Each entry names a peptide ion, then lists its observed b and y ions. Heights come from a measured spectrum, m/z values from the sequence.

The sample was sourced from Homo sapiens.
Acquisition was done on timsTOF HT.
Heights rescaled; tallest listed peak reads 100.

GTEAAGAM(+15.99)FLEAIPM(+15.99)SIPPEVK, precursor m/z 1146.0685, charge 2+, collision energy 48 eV
    246.18/2 y2
    288.12/4 b3
    359.16/2 b4
    375.22/1 y3
    430.19/3 b5
    472.28/7 y4
    487.21/4 b6
    558.25/6 b7
    569.33/100 y5
    682.41/1 y6
    705.29/6 b8
    769.45/2 y7
    852.36/5 b9
    916.48/2 y8
    965.44/9 b10
    1013.53/18 y9
    1094.48/7 b11
    1126.62/6 y10
    1165.52/3 b12
    1197.65/3 y11
    1278.60/10 b13
    1326.70/4 y12
    1375.66/1 b14
    1439.78/1 y13
    1522.69/1 b15
    1586.85/2 y14
    1609.72/1 b16

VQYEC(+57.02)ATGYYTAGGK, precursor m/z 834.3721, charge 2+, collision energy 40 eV
    228.13/100 b2
    391.20/37 b3
    433.24/47 y5
    520.24/50 b4
    596.30/37 y6
    680.27/27 b5
    751.31/32 b6
    759.37/31 y7
    816.39/36 y8
    852.36/25 b7
    909.38/28 b8
    917.44/47 y9
    988.47/45 y10
    1148.50/34 y11
    1235.50/32 b10
    1277.55/23 y12
    1440.61/33 y13

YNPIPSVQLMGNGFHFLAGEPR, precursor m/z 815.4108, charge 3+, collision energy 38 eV
    278.11/41 b2
    458.24/43 y4
    488.25/31 b4
    529.27/99 y5
    789.43/73 y7
    828.40/55 b15²⁺
    837.41/54 y15²⁺
    926.48/49 y8
    978.99/100 y18²⁺
    1084.06/71 y20²⁺
    1087.03/81 b20²⁺
    1143.59/33 b10
    1244.62/37 y11

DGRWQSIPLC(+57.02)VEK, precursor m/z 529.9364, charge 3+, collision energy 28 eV
    365.67/100 b6²⁺
    535.25/53 y4
    643.29/60 b5
    648.34/70 y5
    730.33/42 b6
    745.39/69 y6
    843.41/30 b7